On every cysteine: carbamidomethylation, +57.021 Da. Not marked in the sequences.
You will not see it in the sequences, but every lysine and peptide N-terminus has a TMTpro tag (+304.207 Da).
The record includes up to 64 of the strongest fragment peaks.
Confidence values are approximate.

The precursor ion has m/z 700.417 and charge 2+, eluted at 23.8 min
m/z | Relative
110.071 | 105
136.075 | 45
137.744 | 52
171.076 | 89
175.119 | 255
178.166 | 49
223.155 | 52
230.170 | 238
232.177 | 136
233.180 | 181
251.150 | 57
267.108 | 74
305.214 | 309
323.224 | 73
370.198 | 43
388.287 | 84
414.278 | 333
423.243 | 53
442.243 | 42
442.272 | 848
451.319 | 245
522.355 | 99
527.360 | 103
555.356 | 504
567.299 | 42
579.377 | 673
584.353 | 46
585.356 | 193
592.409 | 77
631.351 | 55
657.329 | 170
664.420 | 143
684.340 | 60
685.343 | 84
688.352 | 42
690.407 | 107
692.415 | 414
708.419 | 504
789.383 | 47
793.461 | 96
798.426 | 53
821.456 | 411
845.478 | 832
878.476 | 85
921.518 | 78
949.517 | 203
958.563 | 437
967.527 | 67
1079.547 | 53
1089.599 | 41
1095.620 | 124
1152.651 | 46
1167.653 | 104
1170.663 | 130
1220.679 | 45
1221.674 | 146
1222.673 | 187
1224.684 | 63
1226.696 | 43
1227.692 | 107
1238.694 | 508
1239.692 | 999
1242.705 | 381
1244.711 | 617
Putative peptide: HLHEGAK - 99%
Theoretical neutral mass: 1398.8229 Da
Intensity explained: 54%
Cleavages seen: 6 of 6
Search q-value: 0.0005
Order not fixed by the main ion series: none
Explained peaks:
- 110.07: imm H
- 223.16: LH-CO internal
- 251.15: LH internal
- 267.11: HE internal
- 305.21: intact tag
- 414.28: a1
- 423.24: y5++
- 442.27: b1
- 451.32: y1
- 522.36: y2
- 527.36: a2
- 555.36: b2
- 579.38: y3
- 664.42: a3
- 690.41: y4-H2O
- 692.42: b3
- 708.42: y4
- 793.46: a4
- 821.46: b4
- 845.48: y5
- 878.48: b5
- 921.52: a6
- 949.52: b6
- 958.56: y6

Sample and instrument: Sampled organism(s): Homo sapiens. Digestion enzyme: trypsin. The spectra come from Orbitrap Exploris 480, and fragmentation was by HCD.